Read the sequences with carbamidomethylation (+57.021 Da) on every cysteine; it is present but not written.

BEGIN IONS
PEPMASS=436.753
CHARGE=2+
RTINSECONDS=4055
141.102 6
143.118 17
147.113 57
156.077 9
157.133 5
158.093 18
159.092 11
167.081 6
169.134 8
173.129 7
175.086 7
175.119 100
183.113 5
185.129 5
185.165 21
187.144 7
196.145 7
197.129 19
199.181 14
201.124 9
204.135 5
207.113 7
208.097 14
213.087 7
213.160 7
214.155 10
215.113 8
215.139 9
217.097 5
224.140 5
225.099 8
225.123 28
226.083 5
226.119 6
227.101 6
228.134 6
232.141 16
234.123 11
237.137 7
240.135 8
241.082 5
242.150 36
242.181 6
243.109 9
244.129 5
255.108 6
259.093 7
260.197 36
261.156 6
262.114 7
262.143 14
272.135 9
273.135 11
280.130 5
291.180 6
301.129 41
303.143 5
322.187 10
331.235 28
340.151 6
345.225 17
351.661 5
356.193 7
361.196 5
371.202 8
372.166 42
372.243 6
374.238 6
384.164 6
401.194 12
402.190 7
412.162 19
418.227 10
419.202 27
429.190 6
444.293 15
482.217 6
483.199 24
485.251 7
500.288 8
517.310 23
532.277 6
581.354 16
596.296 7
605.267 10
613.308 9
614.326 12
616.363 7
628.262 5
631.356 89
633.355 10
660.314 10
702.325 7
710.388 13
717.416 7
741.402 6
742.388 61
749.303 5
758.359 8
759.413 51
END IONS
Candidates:
  LQNWALK	firm
Calculated mass: 871.4916 Da
Share of listed intensity explained: 38%
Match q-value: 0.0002
Taxon: Rattus norvegicus
Measured neutral mass: 871.491 Da
Stretches of unproven order: none
Fragment assignments:
* 147.113 = y1
* 159.092 = immonium W
* 214.155 = a2
* 224.140 = b2-H2O
* 225.123 = b2-NH3
* 242.150 = b2
* 260.197 = y2
* 331.235 = y3
* 356.193 = b3
* 372.166 = int. NWA
* 429.190 = int. QNW
* 485.251 = int. NWAL
* 500.288 = y4-NH3
* 517.310 = y4
* 613.308 = b5
* 614.326 = y5-NH3
* 631.356 = y5
* 742.388 = y6-NH3
* 759.413 = y6

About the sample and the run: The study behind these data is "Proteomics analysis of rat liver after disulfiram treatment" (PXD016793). Sample species: Rattus norvegicus. The study asks how long-term dietary disulfiram changes the liver proteome in relation to its anti-obesity effects. Male Sprague-Dawley rats were fed standard diet alone or supplemented with a low or high dose of disulfiram for 12 weeks (8 per group). Livers were analysed by label-free proteomics. Digestion enzyme: trypsin. Peptides were fragmented with HCD and the spectra were recorded on Q Exactive.